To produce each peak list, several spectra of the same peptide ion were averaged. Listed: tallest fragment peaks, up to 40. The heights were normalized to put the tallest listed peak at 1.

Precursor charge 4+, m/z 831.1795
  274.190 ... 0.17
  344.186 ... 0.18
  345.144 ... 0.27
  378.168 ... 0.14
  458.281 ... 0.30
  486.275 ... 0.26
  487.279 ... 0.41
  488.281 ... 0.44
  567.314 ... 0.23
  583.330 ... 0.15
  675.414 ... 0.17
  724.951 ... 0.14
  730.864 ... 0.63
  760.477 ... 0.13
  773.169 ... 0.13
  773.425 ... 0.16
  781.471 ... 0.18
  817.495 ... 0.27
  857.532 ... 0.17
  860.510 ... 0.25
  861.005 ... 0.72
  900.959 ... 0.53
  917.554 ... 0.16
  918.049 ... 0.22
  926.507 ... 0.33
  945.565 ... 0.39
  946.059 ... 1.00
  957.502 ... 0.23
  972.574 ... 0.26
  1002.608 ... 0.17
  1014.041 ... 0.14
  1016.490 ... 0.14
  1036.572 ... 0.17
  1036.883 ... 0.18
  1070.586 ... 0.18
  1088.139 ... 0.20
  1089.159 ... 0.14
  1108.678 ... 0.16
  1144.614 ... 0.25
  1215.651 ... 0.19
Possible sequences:
1. VN[+0.9840]PIDFEN[+0.9840]SEGNLGLSN[+0.9840]AVLQHLASKLPVSR (confidence 0.40)
2. VN[+0.9840]PIDFEN[+0.9840]SEGNLGLSNAVLQ[+0.9840]HLASKLPVSR (confidence 0.30)
3. VN[+0.9840]PIDFENSEGN[+0.9840]LGLSN[+0.9840]AVLQHLASKLPVSR (confidence 0.05)
4. VNPIDFEN[+0.9840]SEGN[+0.9840]LGLSN[+0.9840]AVLQHLASKLPVSR (confidence 0.05)
Positional isomers that this scan does not fully resolve.
Matched peaks (first sequence):
  458.281 y4
  817.495 y15^2+
  857.532 y8
  861.005 y16^2+
  917.554 y17^2+
  918.049 y17^2+ 13C
  946.059 y18^2+
  1002.608 y19^2+
  1036.572 y29^3+
  1088.139 y21^2+

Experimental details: The specimen is from Escherichia coli. Frag. method: HCD.